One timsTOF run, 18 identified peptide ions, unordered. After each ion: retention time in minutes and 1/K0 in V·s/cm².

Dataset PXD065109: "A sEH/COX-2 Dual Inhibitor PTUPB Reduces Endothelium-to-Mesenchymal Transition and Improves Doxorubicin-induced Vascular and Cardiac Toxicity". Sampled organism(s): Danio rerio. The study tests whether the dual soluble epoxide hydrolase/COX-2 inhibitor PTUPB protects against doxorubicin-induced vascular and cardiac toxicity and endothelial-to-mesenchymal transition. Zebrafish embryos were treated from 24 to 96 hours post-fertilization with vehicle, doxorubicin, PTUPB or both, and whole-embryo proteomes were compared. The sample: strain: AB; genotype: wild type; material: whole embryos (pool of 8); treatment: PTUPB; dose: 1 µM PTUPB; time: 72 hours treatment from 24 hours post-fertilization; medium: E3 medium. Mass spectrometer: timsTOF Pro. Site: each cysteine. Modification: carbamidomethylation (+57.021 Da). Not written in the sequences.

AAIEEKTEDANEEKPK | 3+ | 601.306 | 19.5 min | 0.849
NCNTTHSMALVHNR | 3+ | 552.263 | 21.9 min | 0.814
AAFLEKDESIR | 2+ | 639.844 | 29.1 min | 0.927
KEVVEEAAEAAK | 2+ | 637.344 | 23.9 min | 0.913
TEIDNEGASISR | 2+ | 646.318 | 24.6 min | 0.890
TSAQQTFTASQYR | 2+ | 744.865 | 27.2 min | 0.952
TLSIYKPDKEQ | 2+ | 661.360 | 27.3 min | 0.931
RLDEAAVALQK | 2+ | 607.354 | 28.2 min | 0.909
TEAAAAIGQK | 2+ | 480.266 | 20.7 min | 0.789
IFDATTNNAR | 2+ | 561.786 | 24.6 min | 0.855
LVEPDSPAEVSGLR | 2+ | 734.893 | 53.7 min | 0.951
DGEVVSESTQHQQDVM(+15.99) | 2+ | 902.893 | 23.2 min | 1.036
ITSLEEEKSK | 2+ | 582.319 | 20.1 min | 0.888
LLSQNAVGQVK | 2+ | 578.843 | 28.0 min | 0.874
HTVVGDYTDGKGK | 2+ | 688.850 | 20.8 min | 0.917
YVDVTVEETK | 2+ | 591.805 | 28.0 min | 0.869
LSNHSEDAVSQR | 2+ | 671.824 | 18.3 min | 0.911
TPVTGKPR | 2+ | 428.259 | 15.7 min | 0.760